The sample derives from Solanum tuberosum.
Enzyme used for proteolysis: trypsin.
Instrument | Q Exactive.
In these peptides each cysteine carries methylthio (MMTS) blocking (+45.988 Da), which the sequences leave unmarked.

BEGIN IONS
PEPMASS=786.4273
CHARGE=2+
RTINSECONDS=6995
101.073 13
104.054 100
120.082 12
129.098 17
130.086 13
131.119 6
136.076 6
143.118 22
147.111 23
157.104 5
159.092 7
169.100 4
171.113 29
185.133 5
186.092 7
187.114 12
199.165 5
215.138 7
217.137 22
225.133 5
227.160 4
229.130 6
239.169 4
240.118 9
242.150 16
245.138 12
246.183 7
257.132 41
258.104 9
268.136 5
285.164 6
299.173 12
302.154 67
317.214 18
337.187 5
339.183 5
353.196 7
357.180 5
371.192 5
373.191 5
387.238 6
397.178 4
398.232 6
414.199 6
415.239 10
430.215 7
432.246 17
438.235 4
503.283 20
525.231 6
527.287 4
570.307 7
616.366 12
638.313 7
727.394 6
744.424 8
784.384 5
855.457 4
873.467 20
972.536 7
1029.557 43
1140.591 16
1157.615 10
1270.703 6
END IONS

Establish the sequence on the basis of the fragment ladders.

Precursor record: m/z 786.4273 | charge 2+ | neutral mass 1570.840 Da.

Reading the y ions from the C-terminus, with water plus a proton (19.018) as the start:
y1 147.111: +128.093 = K
y2 246.183: +99.072 = V
y3 317.214: +71.031 = A
y4 432.246: +115.032 = D
y5 503.283: +71.037 = A
y6 616.366: +113.083 = L/I
y7 744.424: +128.058 = Q
y8 873.467: +129.043 = E
y9 972.536: +99.069 = V
y10 1029.557: +57.021 = G
y11 1157.615: +128.058 = Q
y12 1270.703: +113.088 = L/I
Interval from the last y ion to the full peptide (MH+): 301.14 = a gap (residues unknown)

With a proton (1.007) as the starting point, the b ladder from the N-terminus reads:
b2 171.113: +170.106 = tentatively A + V, or G + L/I, order unknown
b3 302.154: +131.041 = M
b4 415.239: +113.085 = L/I

Together the steps give {170.106}MLQGVEQLADAVK, with each open stretch written as its mass. Read L as L or I.

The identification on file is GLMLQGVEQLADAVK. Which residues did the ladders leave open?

170.106 Da is GL, whose residues add up to 170.106.
Total: 1570.839 Da calculated, 1570.840 Da from the precursor.

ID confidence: 99%
Interpreted peaks: 104.054 -> imm. M, 130.086 -> y1-NH3, 143.118 -> a2, 147.111 -> y1, 171.113 -> b2, 242.150 -> LQ internal, 246.183 -> y2, 299.173 -> LQG internal, 302.154 -> b3, 317.214 -> y3, 371.192 -> EQL internal, 373.191 -> MLQ internal, 414.199 -> QGVE internal, 415.239 -> b4, 430.215 -> MLQG internal, 432.246 -> y4, 503.283 -> y5, 570.307 -> y11-H2O^2, 616.366 -> y6, 727.394 -> y7-NH3, 744.424 -> y7, 855.457 -> y8-H2O, 873.467 -> y8, 972.536 -> y9, 1029.557 -> y10, 1157.615 -> y11, 1270.703 -> y12